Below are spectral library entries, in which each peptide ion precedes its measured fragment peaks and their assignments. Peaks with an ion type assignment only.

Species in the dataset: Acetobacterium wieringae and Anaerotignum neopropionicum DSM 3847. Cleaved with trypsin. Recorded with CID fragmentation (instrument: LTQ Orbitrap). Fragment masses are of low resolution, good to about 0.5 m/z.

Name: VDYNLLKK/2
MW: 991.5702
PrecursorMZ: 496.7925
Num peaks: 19
146.92 2 y1
187.13 3 a2
215.07 6 b2
275.21 4 y2
388.21 5 y3
389.79 100 y6^2+
447.37 33 y7^2+
487.78 23 p-18^2+
501.44 2 y4
588.16 2 b5-17
605.41 4 b5
615.47 12 y5
701.19 4 b6-17
718.20 8 b6
719.29 1 b6 isotope
761.56 4 y6-17
778.50 48 y6
779.47 2 y6 isotope
893.21 9 y7
Posterior probability: 0.99

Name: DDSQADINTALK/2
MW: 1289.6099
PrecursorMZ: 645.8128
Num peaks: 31
230.95 5 b2
260.24 4 y2
300.14 4 b3-18
318.18 5 b3
331.29 6 y3
428.20 19 b4-18
432.45 10 y4
446.19 10 b4
478.37 10 y9-18^2+
487.29 8 y9^2+
499.20 14 b5-18
517.19 38 b5
521.96 27 y10-18^2+
528.40 3 y5-18
530.95 27 y10^2+
546.35 49 y5
614.04 12 b6-18
632.11 10 b6
636.87 68 p-18^2+
659.40 21 y6
727.22 12 b7-18
745.36 31 b7
774.36 86 y7
845.48 100 y8
859.27 7 b8
960.30 8 b9
973.68 7 y9
1013.51 4 b10-18
1031.22 9 b10
1060.50 5 y10
1144.32 22 b11
Posterior probability: 0.99

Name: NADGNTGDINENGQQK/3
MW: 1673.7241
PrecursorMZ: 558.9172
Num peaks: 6
460.25 21 y4
523.15 14 y9^2+
573.27 22 b6
703.45 31 y6
745.39 100 y14^2+ or b8
858.38 25 b9
Posterior probability: 0.99

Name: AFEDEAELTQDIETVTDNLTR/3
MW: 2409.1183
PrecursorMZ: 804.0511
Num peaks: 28
276.26 7 y2
592.17 12 b5
618.37 46 y5
645.40 7 b6-18
663.12 11 b6
664.04 6 b6 isotope
702.80 14 y12^2+
719.41 91 y6
720.50 21 y6 isotope
744.54 8 y13-18^2+
753.39 35 y13^2+
787.87 15 b14-18^2+
792.26 47 b7
818.59 9 y7
837.25 100 b15-18^2+
846.44 22 b15^2+
865.44 9 y15-18^2+
874.85 8 y15^2+
897.07 34 b16^2+
905.27 37 b8
910.06 18 y16^2+
1006.34 12 b9
1023.18 12 y18-18^2+
1068.09 61 b19^2+
1087.68 12 y19-18^2+
1118.42 15 b20^2+
1249.38 15 b11
1574.68 7 b14-18
Posterior probability: 0.99

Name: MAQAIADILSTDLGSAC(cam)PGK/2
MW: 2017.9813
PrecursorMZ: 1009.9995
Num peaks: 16
301.24 35 y3
461.22 40 y4
619.26 29 y6
809.24 50 y16^2+
814.33 23 b8
909.17 24 y18^2+ or b9-18
910.17 25 b9-17
927.37 78 b9
1001.09 26 p-18^2+
1092.45 71 y11
1205.30 36 y12
1343.46 51 b13
1540.68 35 b16-18
1558.60 38 b16
1700.67 42 b17-18
1718.46 100 b17
Posterior probability: 0.98